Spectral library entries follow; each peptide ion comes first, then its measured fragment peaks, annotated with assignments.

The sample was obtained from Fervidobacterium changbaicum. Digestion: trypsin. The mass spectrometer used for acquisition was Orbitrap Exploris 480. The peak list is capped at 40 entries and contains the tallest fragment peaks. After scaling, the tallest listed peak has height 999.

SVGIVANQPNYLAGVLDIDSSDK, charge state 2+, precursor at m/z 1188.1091
{226.552, 999}
{1606.794, 574} "y15"
{1048.510, 291} "y10"
{892.419, 250} "y8"
{1232.634, 226} "y12"
{357.213, 207} "b4"
{244.129, 194} "b3"
{1119.550, 187} "y11"
{664.319, 175} "y6"
{779.338, 151} "y7"
{329.218, 139} "a4"
{551.228, 103} "y5"
{1717.833, 99} "y16-NH3"
{339.203, 96} "b4-H2O"
{769.420, 91} "b8"
{1848.893, 80} "y17"
{413.216, 79} "internal VANQ"
{991.496, 78} "y9"
{270.179, 76} "internal VGI"
{1919.912, 72} "y18"
{1395.702, 70} "y13"
{1589.798, 67} "y15-H2O iso1"
{509.307, 66} "b6-H2O"
{1920.965, 63}
{624.333, 62} "b7-NH3"
{456.279, 61} "b5"
{375.170, 57}
{752.390, 56} "b8-NH3"
{187.107, 54} "b2"
{436.204, 53} "y4"
{803.900, 53} "y15²⁺"
{1588.798, 53} "y15-H2O"
{1233.666, 52}
{171.111, 50} "internal GI"
{641.363, 50} "b7"
{159.112, 48} "a2"
{801.376, 48}
{687.371, 43}
{1172.565, 43}
{632.328, 43}
Posterior probability: 99%

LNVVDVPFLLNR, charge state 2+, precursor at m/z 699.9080
{183.149, 999}
{226.561, 950}
{1186.568, 645}
{576.314, 560}
{228.135, 542} "b2"
{120.081, 525} "imm. F"
{759.451, 460} "y6"
{973.542, 363} "y8"
{489.280, 324}
{746.415, 312}
{1072.628, 257} "y9"
{211.145, 228}
{161.091, 200}
{143.082, 198}
{319.173, 179}
{1181.600, 176}
{226.530, 167}
{858.525, 157} "y7"
{1100.541, 157}
{175.119, 145} "y1"
{1099.533, 144}
{751.398, 142}
{327.203, 142} "b3"
{1185.559, 140}
{189.088, 128}
{1299.651, 127}
{159.076, 120}
{750.390, 120}
{689.394, 114}
{230.114, 110}
{1008.516, 110}
{1012.507, 108}
{143.118, 105}
{171.077, 105}
{136.075, 103}
{1300.638, 97}
{201.124, 95}
{1007.528, 91}
{1073.605, 86}
{258.109, 83}
Posterior probability: 99%